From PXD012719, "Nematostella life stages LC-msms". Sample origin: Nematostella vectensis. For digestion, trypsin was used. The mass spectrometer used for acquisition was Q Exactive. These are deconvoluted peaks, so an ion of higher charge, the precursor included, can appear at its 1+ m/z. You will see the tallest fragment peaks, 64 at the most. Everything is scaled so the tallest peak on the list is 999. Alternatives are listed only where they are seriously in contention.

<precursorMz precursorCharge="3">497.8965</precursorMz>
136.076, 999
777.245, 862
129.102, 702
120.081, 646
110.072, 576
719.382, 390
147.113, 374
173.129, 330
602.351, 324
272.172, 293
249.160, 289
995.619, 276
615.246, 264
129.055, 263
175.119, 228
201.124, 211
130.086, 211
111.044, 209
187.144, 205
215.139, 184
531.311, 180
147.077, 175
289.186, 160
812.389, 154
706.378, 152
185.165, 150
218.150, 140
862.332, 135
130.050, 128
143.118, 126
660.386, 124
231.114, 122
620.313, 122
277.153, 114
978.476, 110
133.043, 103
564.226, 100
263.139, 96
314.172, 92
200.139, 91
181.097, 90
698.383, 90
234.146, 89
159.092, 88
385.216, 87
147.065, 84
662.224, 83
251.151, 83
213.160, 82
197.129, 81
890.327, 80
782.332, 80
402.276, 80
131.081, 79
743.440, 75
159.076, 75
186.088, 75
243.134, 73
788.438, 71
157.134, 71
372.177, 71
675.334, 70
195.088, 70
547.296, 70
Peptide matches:
* C(cam)DRDDDLAEIAAK (secure, 99%)
Modifications: carbamidomethylation on C1
Elemental formula: C59H98N18O25S
Monoisotopic mass: 1490.6671 Da
Precursor error: +0.4 ppm
Share of listed intensity explained: 31%
Bonds covered: 8 of 12
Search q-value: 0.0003
Species: Nematostella vectensis
Measured neutral mass: 1490.668 Da
Order not fixed by the main ion series: C1-D5
Ion assignments:
136.076, 999 none
777.245, 862 b6
129.102, 702 y1-H2O
120.081, 646 none
110.072, 576 none
719.382, 390 none
147.113, 374 y1
173.129, 330 none
602.351, 324 y6
272.172, 293 none
249.160, 289 none
995.619, 276 none
615.246, 264 none
129.055, 263 none
175.119, 228 none
201.124, 211 y2-NH3
130.086, 211 y1-NH3
111.044, 209 none
187.144, 205 none
215.139, 184 none
531.311, 180 y5
147.077, 175 none
289.186, 160 y3
812.389, 154 none
706.378, 152 none
185.165, 150 none
218.150, 140 y2
862.332, 135 a7
130.050, 128 none
143.118, 126 none
660.386, 124 none
231.114, 122 none
620.313, 122 none
277.153, 114 none
978.476, 110 none
133.043, 103 a1
564.226, 100 none
263.139, 96 none
314.172, 92 int LAE
200.139, 91 y2-H2O
181.097, 90 none
698.383, 90 none
234.146, 89 none
159.092, 88 none
385.216, 87 none
147.065, 84 none
662.224, 83 b5
251.151, 83 none
213.160, 82 none
197.129, 81 none
890.327, 80 b7
782.332, 80 none
402.276, 80 y4
131.081, 79 none
743.440, 75 none
159.076, 75 none
186.088, 75 none
243.134, 73 none
788.438, 71 none
157.134, 71 none
372.177, 71 none
675.334, 70 none
195.088, 70 none
547.296, 70 none